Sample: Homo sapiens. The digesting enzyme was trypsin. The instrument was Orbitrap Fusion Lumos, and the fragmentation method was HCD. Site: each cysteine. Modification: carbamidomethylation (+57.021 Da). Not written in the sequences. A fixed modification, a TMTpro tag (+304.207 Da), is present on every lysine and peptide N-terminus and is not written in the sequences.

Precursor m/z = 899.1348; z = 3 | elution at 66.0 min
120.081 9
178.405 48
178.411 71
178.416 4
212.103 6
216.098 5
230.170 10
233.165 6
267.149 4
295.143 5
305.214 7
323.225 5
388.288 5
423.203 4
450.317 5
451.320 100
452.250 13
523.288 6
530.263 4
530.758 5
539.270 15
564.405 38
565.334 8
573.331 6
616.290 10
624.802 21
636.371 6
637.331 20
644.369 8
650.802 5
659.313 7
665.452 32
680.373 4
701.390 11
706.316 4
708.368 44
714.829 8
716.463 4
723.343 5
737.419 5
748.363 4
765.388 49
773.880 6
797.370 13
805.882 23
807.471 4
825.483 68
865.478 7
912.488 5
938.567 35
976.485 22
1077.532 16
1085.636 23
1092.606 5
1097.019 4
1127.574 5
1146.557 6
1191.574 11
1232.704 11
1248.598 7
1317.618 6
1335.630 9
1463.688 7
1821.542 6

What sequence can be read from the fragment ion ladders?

Precursor at m/z 899.1348 and 3+, hence neutral mass 2694.383 Da.

y ladder (C-terminus first), start = water + proton (19.018):
y1 451.320: +432.302 = K(+304.21)
y2 564.405: +113.085 = L/I
y3 665.452: +101.047 = T
y4 825.483: +160.031 = C(+57.02)
y5 938.567: +113.084 = L/I
y6 1085.636: +147.069 = F
y7 1232.704: +147.068 = F
Delta mass, final y ion to intact peptide (MH+): 1462.69 = residues left unassigned

b ions read from the N-terminal end; the starting point is a proton (1.007):
b1 452.250: +451.243 = M(+15.99) with the terminal +304.21
b2 523.288: +71.038 = A
b3 637.331: +114.043 = N
b4 708.368: +71.037 = A
b5 765.388: +57.020 = G
b7 976.485: +211.097 = perhaps N + P (order unknown)
b8 1077.532: +101.047 = T
b9 1191.574: +114.042 = N
b10 1248.598: +57.024 = G
b11 1335.630: +87.032 = S
b12 1463.688: +128.058 = Q

Partial sequence: M[Oxidation]ANAG[gap 211.097]TNGSQFFLCTLK. Each L may be isoleucine.

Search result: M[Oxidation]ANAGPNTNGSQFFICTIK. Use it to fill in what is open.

The gap of 211.097 is PN, calculated 211.096.
Its calculated mass is 2694.375 Da, and the precursor gives 2694.383.

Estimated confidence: confident, 99%
Peak assignments: 120.08 imm(F) | 212.10 internal-PN | 216.10 internal-NT | 267.15 internal-FF-CO | 295.14 internal-FF | 305.21 cleaved tag | 423.20 internal-QFF | 451.32 y(1) | 452.25 b(1) | 523.29 b(2) | 564.41 y(2) | 573.33 b(3)-CH4SO | 637.33 b(3) | 644.37 b(4)-CH4SO | 665.45 y(3) | 680.37 a(4) | 701.39 b(5)-CH4SO | 708.37 b(4) | 748.36 b(5)-NH3 | 765.39 b(5) | 807.47 y(4)-H2O | 825.48 y(4) | 912.49 b(7)-CH4SO | 938.57 y(5) | 976.49 b(7) | 1077.53 b(8) | 1085.64 y(6) | 1127.57 b(9)-CH4SO | 1191.57 b(9) | 1232.70 y(7) | 1248.60 b(10) | 1317.62 b(11)-H2O | 1335.63 b(11) | 1463.69 b(12)